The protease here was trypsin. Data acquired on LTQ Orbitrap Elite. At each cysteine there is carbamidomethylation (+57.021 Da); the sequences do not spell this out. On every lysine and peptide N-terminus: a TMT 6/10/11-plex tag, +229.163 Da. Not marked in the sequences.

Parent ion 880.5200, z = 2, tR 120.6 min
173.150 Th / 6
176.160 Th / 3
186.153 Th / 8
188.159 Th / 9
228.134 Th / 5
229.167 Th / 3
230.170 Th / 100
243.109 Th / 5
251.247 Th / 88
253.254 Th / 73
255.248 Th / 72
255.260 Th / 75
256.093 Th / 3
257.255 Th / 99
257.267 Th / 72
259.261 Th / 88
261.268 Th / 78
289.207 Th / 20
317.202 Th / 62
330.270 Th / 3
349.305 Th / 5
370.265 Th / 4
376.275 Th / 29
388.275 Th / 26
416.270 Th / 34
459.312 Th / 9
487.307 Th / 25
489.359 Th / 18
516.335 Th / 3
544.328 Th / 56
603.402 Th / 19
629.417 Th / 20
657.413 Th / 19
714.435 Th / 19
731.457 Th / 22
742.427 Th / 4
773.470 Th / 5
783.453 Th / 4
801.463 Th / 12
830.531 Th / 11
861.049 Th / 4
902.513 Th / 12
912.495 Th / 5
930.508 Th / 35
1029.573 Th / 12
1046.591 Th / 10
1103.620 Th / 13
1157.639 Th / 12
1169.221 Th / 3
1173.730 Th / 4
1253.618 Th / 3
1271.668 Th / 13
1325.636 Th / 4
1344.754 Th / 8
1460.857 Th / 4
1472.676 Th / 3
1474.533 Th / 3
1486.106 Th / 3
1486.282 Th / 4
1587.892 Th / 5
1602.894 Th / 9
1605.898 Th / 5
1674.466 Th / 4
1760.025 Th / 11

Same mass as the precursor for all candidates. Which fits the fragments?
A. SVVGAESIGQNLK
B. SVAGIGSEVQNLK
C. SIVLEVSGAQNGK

Answer: B

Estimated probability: 99%
Ions assigned: [(228.134, "internal VAG"), (230.170, "tag ion"), (289.207, "a1"), (317.202, "b1"), (376.275, "y1"), (388.275, "a2"), (416.270, "b2"), (459.312, "a3"), (487.307, "b3"), (489.359, "y2"), (516.335, "a4"), (544.328, "b4"), (603.402, "y3"), (629.417, "a5"), (657.413, "b5"), (714.435, "b6"), (731.457, "y4"), (773.470, "a7"), (783.453, "b7-H2O"), (801.463, "b7"), (830.531, "y5"), (902.513, "a8"), (912.495, "b8-H2O"), (930.508, "b8"), (1029.573, "b9"), (1046.591, "y7"), (1103.620, "y8"), (1157.639, "b10"), (1271.668, "b11"), (1344.754, "y11"), (1760.025, "precursor")]